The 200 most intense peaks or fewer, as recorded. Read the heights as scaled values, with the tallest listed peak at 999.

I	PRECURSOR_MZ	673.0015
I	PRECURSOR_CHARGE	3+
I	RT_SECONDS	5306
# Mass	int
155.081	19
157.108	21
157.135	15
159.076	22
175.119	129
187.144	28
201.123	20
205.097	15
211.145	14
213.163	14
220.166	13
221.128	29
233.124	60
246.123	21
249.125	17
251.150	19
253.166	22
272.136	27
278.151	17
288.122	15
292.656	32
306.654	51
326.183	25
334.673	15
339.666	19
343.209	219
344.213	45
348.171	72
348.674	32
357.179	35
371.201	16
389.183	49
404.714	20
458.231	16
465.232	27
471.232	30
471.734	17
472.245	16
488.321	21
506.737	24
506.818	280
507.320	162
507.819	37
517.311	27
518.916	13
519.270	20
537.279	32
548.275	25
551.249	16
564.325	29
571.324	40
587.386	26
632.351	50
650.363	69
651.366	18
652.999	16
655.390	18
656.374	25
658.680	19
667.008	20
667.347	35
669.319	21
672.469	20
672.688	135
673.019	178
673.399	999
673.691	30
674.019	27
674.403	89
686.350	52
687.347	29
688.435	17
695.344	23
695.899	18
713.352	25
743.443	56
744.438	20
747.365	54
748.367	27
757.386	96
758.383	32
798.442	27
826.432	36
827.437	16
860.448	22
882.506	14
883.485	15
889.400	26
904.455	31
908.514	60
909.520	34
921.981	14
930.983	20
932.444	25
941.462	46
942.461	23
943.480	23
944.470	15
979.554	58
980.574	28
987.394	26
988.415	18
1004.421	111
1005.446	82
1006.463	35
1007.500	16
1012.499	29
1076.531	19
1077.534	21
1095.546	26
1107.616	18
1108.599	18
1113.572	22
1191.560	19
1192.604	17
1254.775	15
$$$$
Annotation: 343.21 is y3+, 175.12 is y1+, 757.39 is y7+, 348.17 is b6-H2O++, 233.12 is b4++, 686.35 is y6+, 306.65 is b5++, 941.46 is b8+, 344.21 is y3+ isotope, 571.32 is y5+, 826.43 is b7+, 357.18 is b6++, 667.35 is p-H2O+++ isotope, 348.67 is b6-H2O++ isotope, 758.38 is y7+ isotope, 904.46 is y8+, 471.23 is b8++, 1012.50 is b9+, 687.35 is y6+ isotope, 798.44 is a7+, 465.23 is b4+, 1095.55 is b10-H2O+, 713.35 is b6+, 326.18 is y3-NH3+, 548.28 is b10-H2O++, 942.46 is b8+ isotope, 695.34 is b6-H2O+, 1077.53 is y10+ isotope, 157.11 is y1-H2O+, 669.32 is y6-NH3+, 404.71 is b7-H2O++, 667.01 is p-H2O+++, 1191.56 is y11+, 1076.53 is y10+, 471.73 is b8++ isotope, 827.44 is b7+ isotope, 458.23 is y4+, 334.67 is y6-H2O++, 288.12 is N[+0.9840]AT internal
Leading candidate: RGHNFTLN[+0.9840]ATFADIDPAR
Assignment confidence: near certain
Mods: deamidation on N8
Chemical formula: C88H133N27O28
Precursor mass error: +0.7 ppm
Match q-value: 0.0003
Source protein: Intracellular protease/amidase/DJ-1/PfpI family (Rmet_0310, Q1LRN0)
Residues: 79-96
Protein's organism: Cupriavidus metallidurans
Residues the ladder does not order: R1-N4, P16-A17

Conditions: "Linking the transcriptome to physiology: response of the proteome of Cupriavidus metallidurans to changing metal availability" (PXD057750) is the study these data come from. In terms of species, the sample is from Cupriavidus metallidurans CH34. Sample details: medium: Tris-buffered mineral salt medium with sodium gluconate. The digest was prepared with trypsin. Acquisition details: instrument Orbitrap Exploris 480, fragmentation HCD.